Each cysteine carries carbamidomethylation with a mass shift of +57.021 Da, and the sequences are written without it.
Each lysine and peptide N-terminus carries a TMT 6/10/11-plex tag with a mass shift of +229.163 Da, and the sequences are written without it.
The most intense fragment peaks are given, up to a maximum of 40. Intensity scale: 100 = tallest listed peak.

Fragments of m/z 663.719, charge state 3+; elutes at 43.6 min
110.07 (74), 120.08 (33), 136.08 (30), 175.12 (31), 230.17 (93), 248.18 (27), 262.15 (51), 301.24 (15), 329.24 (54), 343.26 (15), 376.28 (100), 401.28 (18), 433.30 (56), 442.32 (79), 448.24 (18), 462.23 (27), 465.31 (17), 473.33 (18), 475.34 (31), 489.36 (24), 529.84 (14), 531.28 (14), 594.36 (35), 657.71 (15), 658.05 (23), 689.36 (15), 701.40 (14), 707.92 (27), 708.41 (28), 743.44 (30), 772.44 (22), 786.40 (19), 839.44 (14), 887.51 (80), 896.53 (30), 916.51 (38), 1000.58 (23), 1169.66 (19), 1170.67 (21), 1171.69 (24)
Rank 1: KTLQEEINALESR
Reliability: very strong, 99%
Close rivals: none close
Chemical formula: C80[13C]8H151N21[15N]2O28; Monoisotopic mass: 1988.1308 Da; Order not shown by the fragments: K1-L3, L10-E11
Interpreted peaks:
175.12 → y1
262.15 → y2
689.36 → y6
401.28 → b3++
465.31 → b4++
529.84 → b5++
594.36 → b6++
707.92 → b8++
743.44 → b9++
1170.67 → b6-NH3
657.71 → parent-H2O+++
658.05 → parent-NH3+++
230.17 → tag ion

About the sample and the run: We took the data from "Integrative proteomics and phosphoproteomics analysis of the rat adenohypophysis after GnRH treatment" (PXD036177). Taxonomy: Rattus norvegicus. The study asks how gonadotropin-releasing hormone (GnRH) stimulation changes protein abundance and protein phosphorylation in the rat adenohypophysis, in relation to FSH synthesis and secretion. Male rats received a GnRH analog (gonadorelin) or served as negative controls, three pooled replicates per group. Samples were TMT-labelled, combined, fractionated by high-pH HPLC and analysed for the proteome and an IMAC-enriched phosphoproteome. Sample details: material: adenohypophysis; multiplexed conditions: negative control and GnRH (gonadorelin) treated. For digestion, trypsin was used. MS2 spectra: HCD, acquired on Q Exactive HF.